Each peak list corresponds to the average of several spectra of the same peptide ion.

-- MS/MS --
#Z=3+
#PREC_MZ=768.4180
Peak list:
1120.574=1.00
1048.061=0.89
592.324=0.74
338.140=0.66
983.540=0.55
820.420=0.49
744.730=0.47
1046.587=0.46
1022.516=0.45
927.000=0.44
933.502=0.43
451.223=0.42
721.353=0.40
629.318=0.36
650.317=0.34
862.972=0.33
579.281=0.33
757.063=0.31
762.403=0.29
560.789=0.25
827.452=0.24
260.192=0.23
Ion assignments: y2 (260.19), y10 (1120.57), y10++ (560.79), y11++ (629.32), y15++ (827.45), y16++ (862.97), y17++ (927.00), y18++ (983.54), y19++ (1048.06), y20+++ (744.73), b3 (338.14), b4 (451.22), b5 (579.28), b6 (650.32), b7 (721.35), b8 (820.42), b9 (933.50), b10 (1046.59), b11++ (592.32), b19++ (1022.52), parent-H2O+++ (762.40)
Candidate: AHEIQAAVLLHPSFVTVDDIK, probability 99%
Calculated mass: 2302.2321 Da; Explained intensity: 97%

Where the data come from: Source organism: Zea mays. Precursor fragmentation: CID.